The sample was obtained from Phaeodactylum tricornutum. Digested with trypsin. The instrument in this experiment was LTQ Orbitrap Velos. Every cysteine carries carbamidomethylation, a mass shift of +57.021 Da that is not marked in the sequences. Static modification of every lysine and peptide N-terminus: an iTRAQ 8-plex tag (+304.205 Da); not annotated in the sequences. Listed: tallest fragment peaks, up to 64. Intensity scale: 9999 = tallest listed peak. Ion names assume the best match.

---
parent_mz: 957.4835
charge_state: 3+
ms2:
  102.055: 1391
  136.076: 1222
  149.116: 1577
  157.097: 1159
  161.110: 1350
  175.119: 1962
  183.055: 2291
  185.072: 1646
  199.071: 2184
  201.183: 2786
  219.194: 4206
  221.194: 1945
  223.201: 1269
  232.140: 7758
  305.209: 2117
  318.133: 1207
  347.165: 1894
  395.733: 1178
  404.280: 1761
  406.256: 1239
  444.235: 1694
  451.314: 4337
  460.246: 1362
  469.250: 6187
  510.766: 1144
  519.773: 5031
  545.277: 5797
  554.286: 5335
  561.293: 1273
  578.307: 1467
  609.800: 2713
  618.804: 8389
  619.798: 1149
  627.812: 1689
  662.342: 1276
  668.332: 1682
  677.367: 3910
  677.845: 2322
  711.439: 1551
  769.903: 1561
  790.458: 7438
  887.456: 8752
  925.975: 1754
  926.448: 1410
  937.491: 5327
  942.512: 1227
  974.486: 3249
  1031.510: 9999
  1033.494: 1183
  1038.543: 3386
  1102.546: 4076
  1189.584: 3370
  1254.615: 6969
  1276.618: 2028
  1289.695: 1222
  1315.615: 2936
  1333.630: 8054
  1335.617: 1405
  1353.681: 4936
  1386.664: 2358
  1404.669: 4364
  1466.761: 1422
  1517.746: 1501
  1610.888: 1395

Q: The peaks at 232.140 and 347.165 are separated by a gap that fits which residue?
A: Gap: 115.025 | Match: aspartate (D) | Residue mass: 115.027

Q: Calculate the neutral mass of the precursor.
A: 2869.429 Da, which is the difference m/z − 1.00728 multiplied by 3.

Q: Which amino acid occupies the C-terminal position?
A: It is arginine (R).

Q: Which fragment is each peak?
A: 102.06 is imm E; 175.12 is y1; 232.14 is y2; 305.21 is cleaved tag; 347.17 is y3; 406.26 is b1; 444.24 is y8++; 460.25 is y4; 561.29 is y5; 578.31 is b3; 662.34 is y6; 677.37 is b4; 790.46 is b5; 887.46 is y8; 937.49 is b6; 974.49 is y9; 1031.51 is y10; 1038.54 is b7; 1102.55 is y11; 1189.58 is y12; 1254.62 is b9; 1276.62 is y13; 1315.62 is y14-H2O; 1333.63 is y14; 1353.68 is b10; 1386.66 is y15-H2O; 1404.67 is y15; 1466.76 is b11; 1517.75 is y16

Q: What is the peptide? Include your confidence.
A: TGDVLM[+15.9949]TSEVLAGSSAGSPQTTLDGR [0.99]

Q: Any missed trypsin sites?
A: There are none.

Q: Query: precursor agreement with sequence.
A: Calculation gives m/z 957.4833, hence an error of +0.2 ppm.

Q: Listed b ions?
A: b1, b3, b4, b5, b6, b7, b9, b10 and b11.

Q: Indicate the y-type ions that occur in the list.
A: y1, y2, y3, y4, y5, y6, y8, y9, y10, y11, y12, y13, y14, y15 and y16.